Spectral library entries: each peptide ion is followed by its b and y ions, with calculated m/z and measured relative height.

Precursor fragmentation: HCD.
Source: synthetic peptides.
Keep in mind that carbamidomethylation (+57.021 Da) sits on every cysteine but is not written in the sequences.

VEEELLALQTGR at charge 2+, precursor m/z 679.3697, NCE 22
175.1190 28 y1
229.1183 328 b2
232.1404 111 y2
333.1881 243 y3
358.1609 131 b3
379.7296 2 y7++
436.2716 9 y8++
461.2467 439 y4
487.2035 196 b4
500.7929 2 y9++
565.3142 108 y10++
574.3307 596 y5
600.2875 350 b5
629.8355 33 y11++
645.3679 999 y6
713.3716 320 b6
758.4519 679 y7
784.4087 287 b7
871.5359 240 y8
897.4928 158 b8
1000.5786 135 y9
1025.5514 52 b9
1126.5990 29 b10
1129.6212 249 y10
1183.6205 3 b11
1258.6637 14 y11

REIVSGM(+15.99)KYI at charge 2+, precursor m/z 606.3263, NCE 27
132.1019 21 y1
295.1652 221 y2
399.2350 49 b3
423.2602 57 y3
459.2473 132 b8++
498.3035 115 b4
540.7789 999 b9++
570.2956 62 y4
585.3355 101 b5
642.3569 128 b6
714.3491 41 y6
789.3923 488 b7
917.4873 357 b8

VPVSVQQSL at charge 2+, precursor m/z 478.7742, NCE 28
132.1019 999 y1
197.1284 153 b2
219.1339 480 y2
482.2973 94 b5
610.3559 334 b6
738.4145 405 b7
825.4465 233 b8

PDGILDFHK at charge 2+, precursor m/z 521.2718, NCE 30
147.1128 794 y1
213.0870 612 b2
270.1085 462 b3
284.1717 248 y2
383.1925 236 b4
431.2401 339 y3
546.2671 267 y4
611.3035 197 b6
659.3511 773 y5
829.4567 919 y7
895.4308 157 b8
944.4836 999 y8

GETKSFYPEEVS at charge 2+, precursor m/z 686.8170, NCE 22
106.0499 50 y1
187.0713 77 b2
205.1183 131 y2
416.2140 74 b4
520.2402 81 b9++
560.2562 488 y5
584.7615 650 b10++
634.2957 999 b11++
650.3144 173 b6
723.3196 129 y6
813.3777 669 b7
1039.4731 127 b9
1168.5157 616 b10

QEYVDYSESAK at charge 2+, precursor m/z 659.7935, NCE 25
147.1128 40 y1
258.1085 198 b2
421.1718 56 b3
434.2245 53 y4
520.2402 52 b4
521.2566 740 y5
684.3199 325 y6
799.3469 999 y7
898.4153 383 y8
1061.4786 463 y9

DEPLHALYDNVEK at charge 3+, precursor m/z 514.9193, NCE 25
147.1128 17 y1
245.0768 193 b2
276.1554 19 y2
296.6399 2 b5++
302.6505 2 y5++
332.1585 3 b6++
342.1296 1 b3
375.2238 5 y3
384.1821 16 y6++
388.7005 4 b7++
440.7242 3 y7++
476.2427 2 y8++
489.2667 26 y4
544.7722 211 y9++
592.2725 3 b5
601.3142 56 y10++
604.2937 43 y5
649.8406 999 y11++
663.3097 9 b6
714.3619 3 y12++
767.3570 87 y6
776.3937 9 b7
880.4411 38 y7
951.4782 62 y8
1088.5371 23 y9
1168.5270 2 b10

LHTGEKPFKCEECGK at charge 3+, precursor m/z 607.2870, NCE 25
147.1128 67 y1
204.1343 44 y2
251.1503 745 b2
352.1979 79 b3
364.1649 80 y3
641.7996 31 y10++
734.8316 209 y12++
782.2808 75 y6
785.3554 999 y13++
1154.4969 58 y9